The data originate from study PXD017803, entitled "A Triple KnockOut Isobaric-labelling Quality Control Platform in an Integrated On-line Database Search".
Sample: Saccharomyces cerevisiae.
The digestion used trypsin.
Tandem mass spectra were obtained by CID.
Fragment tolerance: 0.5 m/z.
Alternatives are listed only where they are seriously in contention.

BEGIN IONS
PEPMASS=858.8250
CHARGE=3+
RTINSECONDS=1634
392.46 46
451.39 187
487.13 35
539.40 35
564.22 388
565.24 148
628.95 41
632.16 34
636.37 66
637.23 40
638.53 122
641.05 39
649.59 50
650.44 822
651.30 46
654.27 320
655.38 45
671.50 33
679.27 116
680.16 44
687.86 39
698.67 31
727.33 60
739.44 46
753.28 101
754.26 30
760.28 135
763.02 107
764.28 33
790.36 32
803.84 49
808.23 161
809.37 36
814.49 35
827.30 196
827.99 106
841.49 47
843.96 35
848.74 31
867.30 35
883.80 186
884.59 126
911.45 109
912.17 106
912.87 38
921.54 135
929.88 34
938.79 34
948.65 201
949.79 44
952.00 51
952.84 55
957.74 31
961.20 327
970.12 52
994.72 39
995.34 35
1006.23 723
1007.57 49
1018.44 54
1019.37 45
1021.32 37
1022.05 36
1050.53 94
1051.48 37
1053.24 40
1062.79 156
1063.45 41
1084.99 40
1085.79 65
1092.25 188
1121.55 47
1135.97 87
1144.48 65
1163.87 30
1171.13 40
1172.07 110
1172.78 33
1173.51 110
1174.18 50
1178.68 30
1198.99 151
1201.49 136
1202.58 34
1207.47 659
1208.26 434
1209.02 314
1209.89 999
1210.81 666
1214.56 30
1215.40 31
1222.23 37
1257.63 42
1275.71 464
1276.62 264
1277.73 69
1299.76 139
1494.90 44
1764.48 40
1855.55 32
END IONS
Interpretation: (+304.21)-SFDVNK(+304.21)PGAEIEDLK(+304.21)
Probability: 99%
Modified residues: an iTRAQ 8-plex tag on the N-terminus, an iTRAQ 8-plex tag on K6 and an iTRAQ 8-plex tag on K15
Formula: C94[13C]21H188N27[15N]3O35
Calculated mass: 2573.4469 Da
Mass error: +2.4 ppm
Intensity explained: 50%
Backbone bonds with an ion: 14 of 14
Protein match: Eukaryotic translation initiation factor 2 subunit gamma (GCD11, P32481)
Species: Saccharomyces cerevisiae
Measured neutral mass: 2573.453 Da
Order not shown by the fragments: none
Assigned peaks: 451.39 y1, 564.22 y2, 679.27 y3, 808.23 y4, 921.54 y5, 1050.53 y6, 1121.55 y7, 1178.68 y8, 1275.71 y9, 638.53 y9²⁺, 911.45 y11²⁺, 961.20 y12²⁺, 1092.25 y14²⁺, 539.40 b2, 654.27 b3, 753.28 b4, 867.30 b5, 1299.76 b6, 650.44 b6²⁺, 727.33 b8²⁺, 763.02 b9²⁺, 827.30 b10²⁺, 883.80 b11²⁺, 948.65 b12²⁺, 1006.23 b13²⁺, 1062.79 b14²⁺, 790.36 y4-H2O, 636.37 b3-H2O, 565.24 y2+i, 655.38 b3+i, 680.16 y3+i, 754.26 b4+i, 809.37 y4+i, 1051.48 y6+i, 1276.62 y9+i